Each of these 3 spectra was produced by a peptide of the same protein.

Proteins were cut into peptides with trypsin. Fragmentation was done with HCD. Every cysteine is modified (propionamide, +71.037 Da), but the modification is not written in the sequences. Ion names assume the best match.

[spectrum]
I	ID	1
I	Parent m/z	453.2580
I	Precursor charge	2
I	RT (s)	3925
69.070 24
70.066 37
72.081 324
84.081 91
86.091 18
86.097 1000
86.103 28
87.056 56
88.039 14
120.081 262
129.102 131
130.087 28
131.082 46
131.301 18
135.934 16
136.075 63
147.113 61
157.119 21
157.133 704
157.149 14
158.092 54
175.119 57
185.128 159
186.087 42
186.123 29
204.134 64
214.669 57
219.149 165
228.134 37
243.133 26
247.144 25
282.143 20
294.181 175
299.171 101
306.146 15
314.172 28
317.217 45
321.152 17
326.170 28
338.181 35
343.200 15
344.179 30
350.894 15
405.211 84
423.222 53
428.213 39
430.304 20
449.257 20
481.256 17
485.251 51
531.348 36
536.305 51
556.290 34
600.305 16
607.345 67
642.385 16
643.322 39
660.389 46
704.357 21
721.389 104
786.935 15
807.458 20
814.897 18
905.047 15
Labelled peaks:
K-NH3 immonium: 84.08
L/I immonium: 86.10
N immonium: 87.06
F immonium: 120.08
y1-H2O: 129.10
y1-NH3: 130.09
y1: 147.11
a2: 157.13
NA-CO internal: 158.09
b2: 185.13
NA internal: 186.09
LN internal: 228.13
LE internal: 243.13
b3-NH3: 282.14
y2: 294.18
b3: 299.17
ALE internal: 314.17
y3-H2O: 405.21
y3: 423.22
NALE internal: 428.21
y4: 536.31
y5: 607.35
y6-NH3: 704.36
y6: 721.39
Peptide: ALNALEFK 0.99

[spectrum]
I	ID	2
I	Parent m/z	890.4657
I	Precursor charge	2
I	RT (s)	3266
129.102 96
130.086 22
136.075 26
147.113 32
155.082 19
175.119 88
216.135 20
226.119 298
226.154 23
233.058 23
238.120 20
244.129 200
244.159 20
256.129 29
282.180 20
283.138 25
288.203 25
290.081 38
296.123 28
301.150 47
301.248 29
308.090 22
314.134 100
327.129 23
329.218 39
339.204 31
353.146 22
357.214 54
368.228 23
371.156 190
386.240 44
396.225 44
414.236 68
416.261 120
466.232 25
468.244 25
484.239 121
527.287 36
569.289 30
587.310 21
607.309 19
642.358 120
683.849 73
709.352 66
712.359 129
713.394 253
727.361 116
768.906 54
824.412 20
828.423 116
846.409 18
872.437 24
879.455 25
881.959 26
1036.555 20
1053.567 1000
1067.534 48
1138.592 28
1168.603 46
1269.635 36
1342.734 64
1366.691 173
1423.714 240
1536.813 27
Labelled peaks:
GP internal: 155.08
y1: 175.12
a3: 216.14
b3-H2O: 226.12
PK internal: 226.15
GPT-H2O internal: 238.12
b3: 244.13
GPT internal: 256.13
y2: 288.20
PTD-H2O internal: 296.12
PTD internal: 314.13
a4: 329.22
b4-H2O: 339.20
b4: 357.21
GPTD internal: 371.16
a5: 386.24
b5-H2O: 396.23
b5: 414.24
y4: 416.26
b10-NH3(2+): 468.24
y10(2+): 527.29
y6: 642.36
y13(2+): 683.85
b8-H2O: 709.35
y14(2+): 712.36
y7: 713.39
b8: 727.36
y15(2+): 768.91
b9: 824.41
y8: 828.42
prec-NH3(2+): 881.96
y10-NH3: 1036.56
y10: 1053.57
b11: 1067.53
y11: 1168.60
y12: 1269.64
y13: 1366.69
y14: 1423.71
y15: 1536.81
Peptide: GSVLGPTDPKDAPEGALR 0.99

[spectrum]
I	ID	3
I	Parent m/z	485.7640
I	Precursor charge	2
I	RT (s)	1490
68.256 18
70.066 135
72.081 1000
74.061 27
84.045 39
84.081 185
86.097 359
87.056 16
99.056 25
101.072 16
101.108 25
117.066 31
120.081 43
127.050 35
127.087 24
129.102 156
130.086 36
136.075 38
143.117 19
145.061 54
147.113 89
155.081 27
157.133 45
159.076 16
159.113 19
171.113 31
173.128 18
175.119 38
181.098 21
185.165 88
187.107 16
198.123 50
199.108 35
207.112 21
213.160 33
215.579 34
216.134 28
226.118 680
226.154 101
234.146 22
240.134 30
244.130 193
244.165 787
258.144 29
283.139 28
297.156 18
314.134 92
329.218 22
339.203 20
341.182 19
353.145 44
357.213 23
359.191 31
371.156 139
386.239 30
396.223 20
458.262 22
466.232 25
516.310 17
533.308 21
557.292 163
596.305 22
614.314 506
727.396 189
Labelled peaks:
P immonium: 70.07
V immonium: 72.08
T immonium: 74.06
K-NH3 immonium: 84.08
L/I immonium: 86.10
K immonium: 101.11
a2: 117.07
b2-H2O: 127.05
GP-CO internal: 127.09
y1-H2O: 129.10
y1-NH3: 130.09
LG-CO internal: 143.12
b2: 145.06
y1: 147.11
GP internal: 155.08
SV-CO internal: 159.11
LG internal: 171.11
PT-H2O internal: 181.10
VL-CO internal: 185.17
SV internal: 187.11
PT internal: 199.11
VL internal: 213.16
a3: 216.13
b3-H2O: 226.12
y2-H2O: 226.15
b3: 244.13
y2: 244.17
PTD internal: 314.13
a4: 329.22
b4-H2O: 339.20
y3-H2O: 341.18
b4: 357.21
y3: 359.19
GPTD internal: 371.16
b5-H2O: 396.22
y5: 557.29
y6-H2O: 596.31
y6: 614.31
y7: 727.40
Peptide: GSVLGPTDPK 0.99

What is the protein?
Nucleoside-diphosphate kinase (PANT1444_LOCUS9086, A0A7S0EJZ2, Phaeocystis antarctica).

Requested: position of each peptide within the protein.
ALNALEFK (100-107), GSVLGPTDPK (192-201), GSVLGPTDPKDAPEGALR (192-209).

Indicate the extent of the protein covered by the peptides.
26 of its 320 residues (8%).